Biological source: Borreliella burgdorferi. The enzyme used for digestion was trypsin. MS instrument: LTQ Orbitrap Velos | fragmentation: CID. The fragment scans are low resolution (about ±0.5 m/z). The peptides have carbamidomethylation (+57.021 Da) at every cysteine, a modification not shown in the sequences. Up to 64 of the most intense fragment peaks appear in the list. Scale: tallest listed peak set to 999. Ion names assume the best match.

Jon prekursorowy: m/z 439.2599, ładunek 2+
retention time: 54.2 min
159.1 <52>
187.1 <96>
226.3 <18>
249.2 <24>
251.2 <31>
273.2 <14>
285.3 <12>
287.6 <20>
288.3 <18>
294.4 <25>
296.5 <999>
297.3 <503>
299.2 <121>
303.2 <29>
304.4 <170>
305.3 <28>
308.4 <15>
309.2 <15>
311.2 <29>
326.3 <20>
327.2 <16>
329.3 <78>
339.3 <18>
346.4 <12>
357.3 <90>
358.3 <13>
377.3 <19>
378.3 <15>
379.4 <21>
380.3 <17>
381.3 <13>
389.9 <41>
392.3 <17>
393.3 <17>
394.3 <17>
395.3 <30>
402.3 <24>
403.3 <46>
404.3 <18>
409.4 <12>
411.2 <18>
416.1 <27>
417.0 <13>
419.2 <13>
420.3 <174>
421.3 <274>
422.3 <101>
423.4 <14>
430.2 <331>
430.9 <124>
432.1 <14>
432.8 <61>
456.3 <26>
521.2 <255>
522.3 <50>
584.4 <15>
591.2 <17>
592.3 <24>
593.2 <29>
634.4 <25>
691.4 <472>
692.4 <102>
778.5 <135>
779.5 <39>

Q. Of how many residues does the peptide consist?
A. 8 amino acid residues.

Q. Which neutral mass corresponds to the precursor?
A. (m/z − 1.00728) × 2 = 876.505 Da.

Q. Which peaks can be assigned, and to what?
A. 521.2 y4; 634.4 y5 +I; 691.4 y6 +G; 778.5 y7 +S; 389.9 y7 2+; 187.1 b2 +VS; 357.3 b4 +GI; 456.3 b5 +V; 159.1 a2; 430.2 precursor-H2O 2+; 358.3 b4 13C; 522.3 y4 13C; 692.4 y6 13C; 779.5 y7 13C

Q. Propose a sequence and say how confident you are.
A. {"VSGIVQFK": 0.99}

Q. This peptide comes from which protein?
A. DNA-directed RNA polymerase subunit beta' (rpoC, O51349), residues 1158 to 1165.

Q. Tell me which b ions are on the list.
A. b2, b4 and b5.

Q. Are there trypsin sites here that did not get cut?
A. No missed cleavages.